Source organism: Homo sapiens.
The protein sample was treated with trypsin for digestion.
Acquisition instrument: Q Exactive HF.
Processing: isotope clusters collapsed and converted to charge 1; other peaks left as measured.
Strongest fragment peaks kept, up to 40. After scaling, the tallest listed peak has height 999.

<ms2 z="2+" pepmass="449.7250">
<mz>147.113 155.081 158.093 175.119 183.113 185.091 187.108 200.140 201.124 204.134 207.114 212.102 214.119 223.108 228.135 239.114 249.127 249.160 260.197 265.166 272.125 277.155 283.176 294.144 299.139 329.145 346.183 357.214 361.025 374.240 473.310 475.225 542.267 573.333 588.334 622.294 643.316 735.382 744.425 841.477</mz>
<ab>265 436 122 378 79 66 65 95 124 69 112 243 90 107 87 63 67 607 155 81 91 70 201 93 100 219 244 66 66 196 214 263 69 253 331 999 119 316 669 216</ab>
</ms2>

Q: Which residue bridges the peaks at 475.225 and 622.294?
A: For a gap of 147.069, the match is phenylalanine (F), with residue mass 147.068.

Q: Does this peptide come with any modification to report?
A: Nope.

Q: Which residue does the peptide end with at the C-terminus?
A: R = arginine.

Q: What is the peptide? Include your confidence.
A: YLFENGR [99%]

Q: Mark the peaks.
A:
* 158.093 = y1-NH3
* 175.119 = y1
* 249.160 = a2
* 277.155 = b2
* 346.183 = y3
* 475.225 = y4
* 622.294 = y5
* 735.382 = y6

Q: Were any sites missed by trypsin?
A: It has none.